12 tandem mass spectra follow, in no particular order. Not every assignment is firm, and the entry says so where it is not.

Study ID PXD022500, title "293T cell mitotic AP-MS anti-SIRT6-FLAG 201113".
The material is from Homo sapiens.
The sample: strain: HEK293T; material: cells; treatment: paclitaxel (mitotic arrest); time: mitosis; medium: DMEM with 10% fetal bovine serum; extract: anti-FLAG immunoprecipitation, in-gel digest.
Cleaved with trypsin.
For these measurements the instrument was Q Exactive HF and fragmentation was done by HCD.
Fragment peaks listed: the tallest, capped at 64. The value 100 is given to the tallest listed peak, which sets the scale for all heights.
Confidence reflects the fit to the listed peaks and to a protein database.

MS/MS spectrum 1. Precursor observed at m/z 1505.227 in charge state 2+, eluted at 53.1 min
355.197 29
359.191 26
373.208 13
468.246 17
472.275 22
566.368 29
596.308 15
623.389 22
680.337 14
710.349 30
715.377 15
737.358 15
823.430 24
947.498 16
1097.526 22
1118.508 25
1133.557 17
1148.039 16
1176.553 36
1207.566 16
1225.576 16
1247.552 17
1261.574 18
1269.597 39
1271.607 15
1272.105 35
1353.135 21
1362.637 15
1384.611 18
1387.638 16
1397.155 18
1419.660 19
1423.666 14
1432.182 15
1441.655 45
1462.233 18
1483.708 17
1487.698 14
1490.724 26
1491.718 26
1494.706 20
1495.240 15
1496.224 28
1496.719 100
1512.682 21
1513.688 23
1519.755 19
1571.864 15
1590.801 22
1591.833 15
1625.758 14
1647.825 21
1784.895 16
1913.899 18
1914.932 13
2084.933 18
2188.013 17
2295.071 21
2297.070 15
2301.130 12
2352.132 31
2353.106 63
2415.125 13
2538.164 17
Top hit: ITSAVWGPLGEC(cam)IIAGHESGELNQYSAK with a sodium ion in place of a proton (+21.982 Da) (unlocalised), 90%
Taxon: Homo sapiens
Fragment assignments: prec-NH3++ (1496.719); y23++ (1269.597); y22++ (1176.553); b24++ isotope (1272.105); y22+ (2352.132); y6+ (710.349); b4-H2O+ (355.197); prec-H2O++ (1496.224); TSAV internal (359.191); y7+ (823.430); b5+ (472.275); b15+ (1590.801); b25++ (1353.135); y21+ (2295.071); b16+ (1647.825); y13+ (1419.660); b14+ (1519.755); y19+ (2084.933); b18+ (1913.899); y4+ (468.246); b11+ (1133.557); y23+ (2538.164); y21++ (1148.039); y11+ (1225.576); b17+ (1784.895); b23++ (1207.566); b26-H2O++ (1387.638); y12+ (1362.637); b24++ (1271.607); y5+ (596.308); b27++ (1432.182); b7+ (715.377); b27-NH3++ (1423.666); b4+ (373.208)

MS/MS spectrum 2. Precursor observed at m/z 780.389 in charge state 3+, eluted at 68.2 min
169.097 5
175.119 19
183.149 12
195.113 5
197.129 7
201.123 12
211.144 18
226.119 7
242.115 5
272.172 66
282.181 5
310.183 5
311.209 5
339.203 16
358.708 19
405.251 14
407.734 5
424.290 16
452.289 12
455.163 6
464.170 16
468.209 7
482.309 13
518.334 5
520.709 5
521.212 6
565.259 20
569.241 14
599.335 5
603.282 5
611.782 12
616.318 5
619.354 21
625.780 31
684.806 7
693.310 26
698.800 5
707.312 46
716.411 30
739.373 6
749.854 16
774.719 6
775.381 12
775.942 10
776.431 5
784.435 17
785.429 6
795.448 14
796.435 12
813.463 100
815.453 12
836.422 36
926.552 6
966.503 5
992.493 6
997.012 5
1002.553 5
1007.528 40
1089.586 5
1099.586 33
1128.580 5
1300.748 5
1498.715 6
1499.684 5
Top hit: EAFFHQELPLYIPPPIFSR + a calcium ion in place of two protons (+37.947 Da) (site open), 90%
Taxon: Homo sapiens
Fragment assignments: y7+ (813.463); b11++ (707.312); b10++ (625.780); y6+ (716.411); y5+ (619.354); y6++ (358.708); y1+ (175.119); b7++ (464.170); IPPP internal (405.251); b9++ (569.241); y7-H2O+ (795.448); y7-NH3+ (796.435); y8+ (926.552); b8++ isotope (521.212); prec-NH3+++ (774.719); b7-H2O++ (455.163); b11-NH3++ (698.800); b8++ (520.709); y5++ (310.183)

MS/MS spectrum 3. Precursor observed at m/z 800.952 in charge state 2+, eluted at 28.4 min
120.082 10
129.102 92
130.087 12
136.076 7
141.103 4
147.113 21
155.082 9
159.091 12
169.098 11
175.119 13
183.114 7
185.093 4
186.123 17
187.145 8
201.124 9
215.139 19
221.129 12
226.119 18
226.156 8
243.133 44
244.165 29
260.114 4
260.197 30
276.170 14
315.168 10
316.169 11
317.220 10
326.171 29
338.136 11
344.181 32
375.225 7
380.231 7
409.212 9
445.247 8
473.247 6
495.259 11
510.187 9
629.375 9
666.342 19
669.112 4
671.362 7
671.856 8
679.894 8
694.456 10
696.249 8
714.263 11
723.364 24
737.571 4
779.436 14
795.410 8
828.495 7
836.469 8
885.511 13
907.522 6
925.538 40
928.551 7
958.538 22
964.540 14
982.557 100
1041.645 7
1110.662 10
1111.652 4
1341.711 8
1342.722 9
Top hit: LETFKPPK(cam)DIDLK, 35%; alternatively LETFK(cam)PPKDIDLK, 25%; alternatively LETFKPPKD(cam)IDLK, 15%
Too few site-determining ions to place the modification firmly.
Fragment assignments under the best match: y8+ (982.557); y1-H2O+ (129.102); b2+ (243.133); b3+ (344.181); y2+ (260.197); b3-H2O+ (326.171); y1+ (147.113); a2+ (215.139); y8-H2O+ (964.540); y7+ (885.511); y1-NH3+ (130.087); PPK(cam)D internal (495.259); imm. F (120.082); y9+ (1110.662); y10++ (629.375); b11+ isotope (1342.722); y11++ (679.894); b11+ (1341.711); PPK(cam) internal (380.231); b11++ (671.362); y3+ (375.225); b4-H2O+ (473.247)

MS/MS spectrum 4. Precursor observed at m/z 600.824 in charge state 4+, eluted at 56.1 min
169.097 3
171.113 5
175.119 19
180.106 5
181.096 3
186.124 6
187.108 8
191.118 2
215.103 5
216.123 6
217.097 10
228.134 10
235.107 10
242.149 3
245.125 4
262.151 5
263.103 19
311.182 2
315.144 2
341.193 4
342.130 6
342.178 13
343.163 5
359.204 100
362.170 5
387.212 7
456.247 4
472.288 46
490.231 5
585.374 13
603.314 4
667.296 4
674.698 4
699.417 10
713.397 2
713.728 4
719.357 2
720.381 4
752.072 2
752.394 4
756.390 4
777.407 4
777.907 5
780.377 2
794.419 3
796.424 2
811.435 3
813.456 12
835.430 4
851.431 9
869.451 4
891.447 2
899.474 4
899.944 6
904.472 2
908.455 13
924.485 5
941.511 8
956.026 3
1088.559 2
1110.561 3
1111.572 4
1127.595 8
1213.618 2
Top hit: FDVQLKDLEK(cam)WQNNLLPSR, 65%
Fragment assignments: y3+ (359.204); y4+ (472.288); y1+ (175.119); b2+ (263.103); y3-NH3+ (342.178); b14++ (908.455); y5+ (585.374); y7+ (813.456); a2+ (235.107); y4-NH3++ (228.134); y6+ (699.417); b13++ (851.431); y9+ (1127.595); y8+ (941.511); DV-CO internal (187.108); b14-NH3++ (899.944); y8-NH3+ (924.485); DVQ internal (343.163); b4+ (490.231); y2+ (262.151); DV internal (215.103); b3+ (362.170); y3++ (180.106); y13++ (835.430); y14++ (899.474); b5+ (603.314); y3-H2O+ (341.193); DVQL internal (456.247); y2-NH3+ (245.125); y9-NH3+ isotope (1111.572); y17+++ isotope (713.728); QL internal (242.149); b12++ (794.419); y15++ (956.026); y9-NH3+ (1110.561); y17+++ (713.397); y7-NH3+ (796.424); WQ internal (315.144); b9+ (1088.559)

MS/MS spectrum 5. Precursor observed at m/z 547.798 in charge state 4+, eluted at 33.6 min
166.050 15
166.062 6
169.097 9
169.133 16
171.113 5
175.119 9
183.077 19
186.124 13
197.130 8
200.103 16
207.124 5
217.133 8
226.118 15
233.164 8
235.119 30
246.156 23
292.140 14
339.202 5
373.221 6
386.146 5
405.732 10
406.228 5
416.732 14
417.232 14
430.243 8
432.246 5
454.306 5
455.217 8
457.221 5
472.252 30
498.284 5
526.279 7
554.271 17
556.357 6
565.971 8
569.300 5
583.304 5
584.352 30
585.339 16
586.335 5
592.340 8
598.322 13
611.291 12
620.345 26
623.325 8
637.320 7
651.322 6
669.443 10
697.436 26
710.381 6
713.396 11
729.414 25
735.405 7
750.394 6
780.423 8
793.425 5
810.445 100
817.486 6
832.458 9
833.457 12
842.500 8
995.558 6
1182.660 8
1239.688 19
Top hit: AQPVPHYGVPFK(cam)PQIPEAR, 90%
Bond coverage: 11 of 18 | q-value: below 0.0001 | Taxon: Homo sapiens | Residues whose order the peaks leave open: A1-Q2, P3-V4, H6-V9, P10-F11, P16-E17
Fragment assignments: y7+ (810.445); y4+ (472.252); PH internal (235.119); y10++ (620.345); y2+ (246.156); y10+ (1239.688); b2-NH3+ (183.077); PHYGV internal (554.271); y5+ (585.339); b2+ (200.103); PV-CO internal (169.133); QP internal (226.118); y15+++ (598.322); y6+ (713.396); y7++ (405.732); y1+ (175.119); y14+++ (565.971); PFK(cam) internal (430.243); PV internal (197.130); PVPHYG internal (651.322); y8+ (995.558); y8++ (498.284); PQI internal (339.202); y7-NH3+ (793.425); PH-CO internal (207.124); HYGV internal (457.221)

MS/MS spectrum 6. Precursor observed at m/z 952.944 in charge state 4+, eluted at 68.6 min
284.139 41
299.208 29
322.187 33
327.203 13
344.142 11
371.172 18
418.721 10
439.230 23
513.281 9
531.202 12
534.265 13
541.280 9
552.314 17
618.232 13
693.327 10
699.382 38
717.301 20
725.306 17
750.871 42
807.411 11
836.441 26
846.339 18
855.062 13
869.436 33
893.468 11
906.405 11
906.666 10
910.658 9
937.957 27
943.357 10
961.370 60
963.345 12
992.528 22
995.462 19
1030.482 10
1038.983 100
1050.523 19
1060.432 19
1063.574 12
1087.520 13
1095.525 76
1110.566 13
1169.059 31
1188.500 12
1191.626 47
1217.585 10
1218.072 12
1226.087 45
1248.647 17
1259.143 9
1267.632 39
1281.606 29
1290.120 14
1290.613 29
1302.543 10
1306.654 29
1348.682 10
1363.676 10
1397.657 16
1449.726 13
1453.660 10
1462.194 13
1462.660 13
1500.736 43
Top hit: GLPWSC(cam)SVEDVQNFLSDC(cam)TIH(cam)DGAAGVHFIYTR, 55%; alternatively GLPWSC(cam)SVEDVQNFLSDC(cam)TIHD(cam)GAAGVHFIYTR, 15%
Too few site-determining ions to place the modification firmly.
Fragment assignments under the best match: y18++ (1038.983); y19++ (1095.525); y11+ (1191.626); y21++ (1226.087); y13+ (1500.736); y13++ (750.871); PW internal (284.139); y5+ (699.382); y20++ (1169.059); y22++ isotope (1290.613); y12+ (1306.654); y22-NH3++ (1281.606); y16++ (937.957); y6+ (836.441); y3+ (439.230); y8+ (992.528); PWSC(cam)SV internal (717.301); y17++ (995.462); PWS internal (371.172); y4+ (552.314); y22++ (1290.120); PWSC(cam)S internal (618.232); y9+ (1063.574); PWSC(cam) internal (531.202); y14++ (807.411); VED internal (344.142); y6++ (418.721); a5+ (513.281); b5+ (541.280)

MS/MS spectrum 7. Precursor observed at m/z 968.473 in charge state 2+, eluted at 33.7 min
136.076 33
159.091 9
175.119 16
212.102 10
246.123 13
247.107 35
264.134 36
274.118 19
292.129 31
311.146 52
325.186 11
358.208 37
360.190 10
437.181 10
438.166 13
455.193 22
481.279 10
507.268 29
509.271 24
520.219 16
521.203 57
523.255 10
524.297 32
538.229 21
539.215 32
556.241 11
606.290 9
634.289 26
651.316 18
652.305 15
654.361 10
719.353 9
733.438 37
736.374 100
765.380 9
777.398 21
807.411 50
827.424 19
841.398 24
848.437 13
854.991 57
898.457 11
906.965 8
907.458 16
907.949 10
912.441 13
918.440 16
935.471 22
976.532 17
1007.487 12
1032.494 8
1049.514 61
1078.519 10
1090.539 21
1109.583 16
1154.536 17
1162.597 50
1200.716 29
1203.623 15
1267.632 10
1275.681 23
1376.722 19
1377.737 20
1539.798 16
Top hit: QYYTLLNQAPDM(ox)LH(cam)R, 50%; alternatively QYYTLLNQAPD(cam)M(ox)LHR, 20%
Too few site-determining ions to place the modification firmly.
Fragment assignments under the best match: a2+ (264.134); imm. Y (136.076); b4-NH3+ (539.215); b2+ (292.129); y6+ (841.398); b3+ (455.193); y6-CH4SO+ (777.398); y9-CH4SO+ (1090.539); b4-H2O+ (538.229); b2-H2O+ (274.118); b5-H2O+ (651.316); y9+ (1154.536); y1+ (175.119); y10-CH4SO+ (1203.623); b5-NH3+ (652.305); y7-CH4SO+ (848.437); b3-NH3+ (438.166); y7+ (912.441); b8-NH3+ (1007.487); b4+ (556.241); y10+ (1267.632); b9-NH3+ (1078.519); b3-H2O+ (437.181); b6-NH3+ (765.380)

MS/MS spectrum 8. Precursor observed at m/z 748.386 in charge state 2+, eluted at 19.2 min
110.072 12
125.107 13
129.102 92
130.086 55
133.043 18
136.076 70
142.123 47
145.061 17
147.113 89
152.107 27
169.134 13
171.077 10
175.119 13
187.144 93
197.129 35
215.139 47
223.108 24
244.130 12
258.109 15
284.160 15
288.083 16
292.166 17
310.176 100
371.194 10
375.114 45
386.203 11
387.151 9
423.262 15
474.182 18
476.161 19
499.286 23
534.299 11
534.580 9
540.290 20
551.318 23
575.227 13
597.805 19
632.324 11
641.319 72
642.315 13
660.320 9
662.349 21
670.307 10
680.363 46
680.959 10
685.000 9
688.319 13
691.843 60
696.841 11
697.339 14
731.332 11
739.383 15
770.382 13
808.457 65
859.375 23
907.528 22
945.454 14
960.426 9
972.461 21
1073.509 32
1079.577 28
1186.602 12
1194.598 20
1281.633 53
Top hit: LTSDD(cam)VKEQIYK, 75%
Fragment assignments: y2+ (310.176); a2+ (187.144); y1-H2O+ (129.102); y1+ (147.113); y10++ (641.319); imm. Y (136.076); y6+ (808.457); y11++ (691.843); y1-NH3+ (130.086); y10+ (1281.633); b2+ (215.139); y5+ (680.363); SDD(cam) internal (375.114); b2-H2O+ (197.129); b9+ (1073.509); y8+ (1079.577); KEQI internal (499.286); y4+ (551.318); y7+ (907.528); y5-H2O+ (662.349); y8++ (540.290); y9+ (1194.598); y9++ (597.805); TSDD(cam) internal (476.161); SDD(cam)V internal (474.182); y2-H2O+ (292.166); DD(cam) internal (288.083); y3+ (423.262); prec-H2O++ (739.383); b3-H2O+ (284.160); EQ internal (258.109); b8+ (945.454); b6+ (688.319); b10+ (1186.602); KEQ internal (386.203); y4-NH3+ (534.299); b6-H2O+ (670.307); EQI internal (371.194); DD(cam)V internal (387.151); a6+ (660.320)

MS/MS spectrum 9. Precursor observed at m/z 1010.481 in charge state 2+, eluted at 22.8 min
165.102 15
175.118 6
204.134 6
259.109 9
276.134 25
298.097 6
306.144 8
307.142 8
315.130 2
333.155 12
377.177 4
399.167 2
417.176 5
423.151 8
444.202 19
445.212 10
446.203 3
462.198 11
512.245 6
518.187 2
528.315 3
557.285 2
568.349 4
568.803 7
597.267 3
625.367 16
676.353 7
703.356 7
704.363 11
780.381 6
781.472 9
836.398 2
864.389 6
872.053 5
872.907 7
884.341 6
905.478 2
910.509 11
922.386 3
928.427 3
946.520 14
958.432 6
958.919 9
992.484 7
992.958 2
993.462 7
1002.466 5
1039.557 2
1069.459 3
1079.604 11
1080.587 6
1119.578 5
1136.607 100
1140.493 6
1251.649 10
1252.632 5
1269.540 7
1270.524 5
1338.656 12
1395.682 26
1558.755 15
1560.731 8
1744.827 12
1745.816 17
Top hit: unidentified

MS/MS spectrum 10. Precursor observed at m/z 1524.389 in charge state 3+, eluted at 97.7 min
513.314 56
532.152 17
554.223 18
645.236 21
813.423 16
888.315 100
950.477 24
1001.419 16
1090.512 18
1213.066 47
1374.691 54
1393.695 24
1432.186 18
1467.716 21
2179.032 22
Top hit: C(cam)LDC(cam)INELMDILFAN(deam)PNIFVGENILEESENLHNADQPLR, 30%; alternatively C(cam)LDC(cam)INELMDILFANPNIFVGEN(deam)ILEESENLHNADQPLR, 15%
Too few site-determining ions to place the modification firmly.
Fragment assignments under the best match: b7-NH3+ (888.315); y4+ (513.314); y24++ (1374.691); y12+ (1393.695); y8+ (950.477); y26++ (1467.716); y25++ (1432.186); y7+ (813.423); b8-NH3+ (1001.419)

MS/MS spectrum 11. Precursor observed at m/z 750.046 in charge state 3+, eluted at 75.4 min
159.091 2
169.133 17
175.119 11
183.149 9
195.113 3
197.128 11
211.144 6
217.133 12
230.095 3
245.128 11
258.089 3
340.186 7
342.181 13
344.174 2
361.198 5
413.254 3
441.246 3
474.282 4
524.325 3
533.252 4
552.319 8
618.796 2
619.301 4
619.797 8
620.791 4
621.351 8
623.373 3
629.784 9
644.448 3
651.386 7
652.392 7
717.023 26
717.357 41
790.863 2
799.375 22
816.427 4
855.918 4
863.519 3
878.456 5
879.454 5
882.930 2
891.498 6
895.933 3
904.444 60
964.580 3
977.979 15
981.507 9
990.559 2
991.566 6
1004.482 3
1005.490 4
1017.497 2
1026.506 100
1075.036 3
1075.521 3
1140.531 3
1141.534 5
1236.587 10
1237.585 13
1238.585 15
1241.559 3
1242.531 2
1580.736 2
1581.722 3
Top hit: VPPFPLPLEPC(cam)TQEFLWR plus a sodium ion in place of a proton (+21.982 Da), site not determined, 90%
Taxon: Homo sapiens
Fragment assignments: y16++ (1026.506); y14++ (904.444); y17+++ isotope (717.357); y17+++ (717.023); y12++ (799.375); a2+ (169.133); y9+ 2nd isotope (1238.585); y15++ (977.979); y9+ isotope (1237.585); PPF internal (342.181); PF-CO internal (217.133); b2+ (197.128); PF internal (245.128); y1+ (175.119); y9+ (1236.587); PL-CO internal (183.149); y4+ (621.351); PPFPL internal (552.319); b6+ (651.386); PL internal (211.144); y2+ (361.198); y6+ (878.456); y13++ (855.918); y3+ (474.282); PC(cam) internal (258.089); b4+ (441.246); y14-NH3++ (895.933); a4+ (413.254); y17++ (1075.036); PC(cam)-CO internal (230.095); PP internal (195.113); y12-NH3++ (790.863); imm. W (159.091); y16-H2O++ (1017.497); y2-NH3+ (344.174); y9++ (618.796)

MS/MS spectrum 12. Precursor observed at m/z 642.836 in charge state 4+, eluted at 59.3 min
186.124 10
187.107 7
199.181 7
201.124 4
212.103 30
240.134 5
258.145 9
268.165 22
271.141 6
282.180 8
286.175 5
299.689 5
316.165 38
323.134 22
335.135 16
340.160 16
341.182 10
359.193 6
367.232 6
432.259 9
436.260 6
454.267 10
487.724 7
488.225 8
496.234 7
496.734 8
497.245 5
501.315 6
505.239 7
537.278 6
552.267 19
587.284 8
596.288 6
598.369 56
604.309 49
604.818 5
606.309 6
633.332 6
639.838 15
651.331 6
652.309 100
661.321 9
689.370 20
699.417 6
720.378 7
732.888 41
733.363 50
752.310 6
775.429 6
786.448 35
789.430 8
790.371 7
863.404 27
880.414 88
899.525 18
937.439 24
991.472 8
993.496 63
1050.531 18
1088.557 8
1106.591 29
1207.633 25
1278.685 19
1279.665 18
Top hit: (cam)-FKGFDPNQLSVATLLFEGDREK, 50%; alternatively FK(cam)GFDPNQLSVATLLFEGDREK, 20%
Too few site-determining ions to place the modification firmly.
Fragment assignments under the best match: b5+ (652.309); y7+ (880.414); y8+ (993.496); y5+ (604.309); y13++ (732.888); b2-NH3+ (316.165); PN internal (212.103); y9+ (1106.591); b7+ (863.404); y10+ (1207.633); ATL-H2O internal (268.165); y12++ (689.370); y11+ (1278.685); PNQ internal (340.160); y11++ (639.838); KG internal (186.124); y3+ (432.259); y2-H2O+ (258.145); b8+ (991.472); b8++ isotope (496.734); y14++ (789.430); y9-H2O+ (1088.557); y5-NH3+ (587.284); b8-NH3++ isotope (488.225); b8-NH3++ (487.724); SV internal (187.107); b8++ (496.234); b4+ (537.278); SVAT internal (359.193); b10++ (596.288); y8++ (497.245); ATL internal (286.175); LS internal (201.124)